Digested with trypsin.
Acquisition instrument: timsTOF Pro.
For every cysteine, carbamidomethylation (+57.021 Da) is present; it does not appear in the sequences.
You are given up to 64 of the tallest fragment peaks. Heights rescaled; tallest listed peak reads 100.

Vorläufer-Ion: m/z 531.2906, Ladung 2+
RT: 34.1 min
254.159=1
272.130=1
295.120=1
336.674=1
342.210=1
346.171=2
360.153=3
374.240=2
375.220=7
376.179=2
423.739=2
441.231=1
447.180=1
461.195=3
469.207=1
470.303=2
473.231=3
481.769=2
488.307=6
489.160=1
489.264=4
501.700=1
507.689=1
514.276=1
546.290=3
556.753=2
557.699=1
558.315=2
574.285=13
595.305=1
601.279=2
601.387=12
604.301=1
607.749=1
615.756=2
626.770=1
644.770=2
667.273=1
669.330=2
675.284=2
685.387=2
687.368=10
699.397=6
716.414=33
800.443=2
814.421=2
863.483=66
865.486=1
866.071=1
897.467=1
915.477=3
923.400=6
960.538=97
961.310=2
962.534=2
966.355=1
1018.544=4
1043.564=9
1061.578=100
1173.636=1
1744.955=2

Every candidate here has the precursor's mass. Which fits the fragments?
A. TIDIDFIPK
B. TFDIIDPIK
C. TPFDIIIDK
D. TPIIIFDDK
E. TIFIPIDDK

C (TPFDIIIDK).

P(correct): 99%
Labelled peaks: b3+ = 346.171, int PFD = 360.153, y3+ = 375.220, y7-NH3++ = 423.739, b4+ = 461.195, y4-H2O+ = 470.303, y4+ = 488.307, int FDII = 489.264, a5+ = 546.290, b5+ = 574.285, y5+ = 601.387, b6+ = 687.368, y6-NH3+ = 699.397, y6+ = 716.414, b7+ = 800.443, y7+ = 863.483, b8-H2O+ = 897.467, b8+ = 915.477, y8+ = 960.538, precursor+ = 1061.578